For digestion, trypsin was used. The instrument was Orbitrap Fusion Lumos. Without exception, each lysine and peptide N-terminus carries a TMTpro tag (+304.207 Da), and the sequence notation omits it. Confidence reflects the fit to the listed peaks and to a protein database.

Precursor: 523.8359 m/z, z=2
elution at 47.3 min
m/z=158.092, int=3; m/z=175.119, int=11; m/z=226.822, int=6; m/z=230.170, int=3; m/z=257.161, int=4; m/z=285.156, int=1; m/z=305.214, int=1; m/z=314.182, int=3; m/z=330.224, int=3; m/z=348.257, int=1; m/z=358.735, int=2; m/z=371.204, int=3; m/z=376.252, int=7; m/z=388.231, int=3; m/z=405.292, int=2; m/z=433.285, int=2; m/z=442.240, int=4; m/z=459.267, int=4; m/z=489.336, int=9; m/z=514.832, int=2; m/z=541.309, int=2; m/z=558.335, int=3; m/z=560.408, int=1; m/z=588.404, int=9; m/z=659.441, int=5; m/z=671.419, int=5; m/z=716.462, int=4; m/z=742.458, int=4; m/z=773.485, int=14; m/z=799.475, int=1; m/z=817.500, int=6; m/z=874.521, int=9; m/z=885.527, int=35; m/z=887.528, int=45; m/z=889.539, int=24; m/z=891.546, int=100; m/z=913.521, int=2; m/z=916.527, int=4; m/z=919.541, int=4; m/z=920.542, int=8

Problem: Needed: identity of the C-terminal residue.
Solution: Arginine (R).

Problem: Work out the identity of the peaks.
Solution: 773.485 = b6 | 175.119 = y1 | 489.336 = b2 | 588.404 = b3 | 376.252 = b1 | 659.441 = b4 | 671.419 = y7 | 459.267 = y5 | 257.161 = y2-NH3 | 442.240 = y5-NH3 | 716.462 = b5 | 371.204 = y4-NH3 | 558.335 = y6 | 314.182 = y3-NH3 | 388.231 = y4 | 158.092 = y1-NH3 | 541.309 = y6-NH3 | 514.832 = p-H2O 2+ | 348.257 = a1 | 285.156 = int. VAGG | 560.408 = a3 | 305.214 = cleaved tag

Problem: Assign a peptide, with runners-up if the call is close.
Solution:
#1 ALVAGGVR (prob. 99%)